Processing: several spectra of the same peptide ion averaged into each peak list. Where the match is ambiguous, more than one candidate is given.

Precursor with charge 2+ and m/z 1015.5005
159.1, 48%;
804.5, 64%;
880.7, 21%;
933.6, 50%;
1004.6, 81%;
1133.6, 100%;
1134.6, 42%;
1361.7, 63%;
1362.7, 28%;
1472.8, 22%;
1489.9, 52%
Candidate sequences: {"WLGALQEVEAEVGGSGGSQR": "90%"}
Modified residues: none
Theoretical neutral mass: 2028.9865 Da
Intensity explained: 92%
Residues whose order the peaks leave open: W1-L5, E7-V8, V12-R20
Ions assigned:
159.1, 48% (?);
804.5, 64% (y9);
880.7, 21% (b8-NH3);
933.6, 50% (y10);
1004.6, 81% (y11);
1133.6, 100% (y12);
1134.6, 42% (y12 13C);
1361.7, 63% (y14);
1362.7, 28% (y14 13C);
1472.8, 22% (y15-NH3);
1489.9, 52% (y15)

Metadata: Organism(s): Zea mays. Dissociation method: HCD. MS2 resolution: low (0.5 m/z tolerance).